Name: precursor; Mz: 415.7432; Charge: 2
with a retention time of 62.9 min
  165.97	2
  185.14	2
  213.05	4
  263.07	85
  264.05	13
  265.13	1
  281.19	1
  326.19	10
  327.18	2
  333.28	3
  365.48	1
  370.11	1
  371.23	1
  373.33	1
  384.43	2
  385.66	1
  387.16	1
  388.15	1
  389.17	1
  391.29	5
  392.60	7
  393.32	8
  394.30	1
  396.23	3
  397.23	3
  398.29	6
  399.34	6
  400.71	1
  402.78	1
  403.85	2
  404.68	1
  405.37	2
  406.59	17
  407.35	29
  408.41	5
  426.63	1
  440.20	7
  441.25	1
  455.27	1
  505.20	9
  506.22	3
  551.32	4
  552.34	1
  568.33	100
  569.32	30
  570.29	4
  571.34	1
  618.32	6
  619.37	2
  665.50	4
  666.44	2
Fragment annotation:
185.14  a2
213.05  b2
263.07  y2
326.19  b3
391.29  y3
406.59  precursor-H2O^2
440.20  b4
441.25  b4 13C
505.20  y4
506.22  y4 13C
551.32  b5-NH3
552.34  b5-NH3 13C
568.33  b5
569.32  b5 13C
618.32  y5
619.37  y5 13C
665.50  b6
Proposed peptide: LVINQPF
Reliability: 98%
Calculated monoisotopic mass: 829.4698 Da
Mass error: +2.5 ppm
Matched intensity: 71%
Cleavages seen: 5 of 6
Taxon: Streptococcus agalactiae
Observed mass: 829.472 Da

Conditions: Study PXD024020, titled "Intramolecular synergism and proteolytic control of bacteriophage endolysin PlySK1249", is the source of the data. Species listed for the study: Streptococcus agalactiae FSL S3-026 and Streptococcus dysgalactiae subsp. equisimilis SK1249. Proteolysis: trypsin. Expect fragment mass errors of up to 0.5 m/z.